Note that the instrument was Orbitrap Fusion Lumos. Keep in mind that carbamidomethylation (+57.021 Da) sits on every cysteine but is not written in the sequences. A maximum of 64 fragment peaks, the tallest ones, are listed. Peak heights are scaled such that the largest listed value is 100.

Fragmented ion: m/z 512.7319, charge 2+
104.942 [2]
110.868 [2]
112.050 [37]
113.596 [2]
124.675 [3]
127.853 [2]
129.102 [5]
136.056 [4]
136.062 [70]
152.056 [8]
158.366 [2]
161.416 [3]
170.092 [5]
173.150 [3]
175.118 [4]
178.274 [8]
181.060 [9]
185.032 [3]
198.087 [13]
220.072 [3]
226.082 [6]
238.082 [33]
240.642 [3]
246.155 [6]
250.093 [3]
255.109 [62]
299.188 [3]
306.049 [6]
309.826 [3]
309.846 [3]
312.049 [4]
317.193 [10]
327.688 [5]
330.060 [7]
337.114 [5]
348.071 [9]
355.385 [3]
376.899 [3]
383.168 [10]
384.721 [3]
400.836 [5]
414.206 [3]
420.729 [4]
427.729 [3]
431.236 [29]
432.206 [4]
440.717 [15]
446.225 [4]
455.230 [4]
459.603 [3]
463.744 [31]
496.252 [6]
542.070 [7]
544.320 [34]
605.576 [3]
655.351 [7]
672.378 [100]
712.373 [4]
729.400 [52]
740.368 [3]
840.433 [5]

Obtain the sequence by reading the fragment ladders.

The 2+ precursor at m/z 512.7319 corresponds to a neutral mass of 1023.449 Da.

y ions, from the C-terminus, starting at water plus a proton (19.018):
y1 175.118: +156.100 = R
y2 246.155: +71.037 = A
y3 317.193: +71.038 = A
y4 431.236: +114.043 = N
y5 544.320: +113.084 = L/I
y6 672.378: +128.058 = Q
y7 729.400: +57.022 = G
The last y ion falls 295.06 short of MH+, which corresponds to an unassigned stretch

Combined: {295.06}GQLNAAR. These steps give only the mass of each gap. Leu and Ile weigh the same, so both are written L.

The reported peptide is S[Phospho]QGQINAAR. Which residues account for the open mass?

295.06 Da is S[Phospho]Q, whose residues add up to 295.057.
Peptide mass: 1023.450 Da (calculated).

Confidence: almost certain, 99%
Peak annotations: 175.118 y1; 198.087 b2-H3PO4; 246.155 y2; 255.109 b3-H3PO4; 299.188 y3-H2O; 317.193 y3; 383.168 b4-H3PO4; 414.206 y4-NH3; 431.236 y4; 463.744 precursor-H3PO4^2; 496.252 b5-H3PO4; 544.320 y5; 655.351 y6-NH3; 672.378 y6; 712.373 y7-NH3; 729.400 y7; 840.433 y8-NH3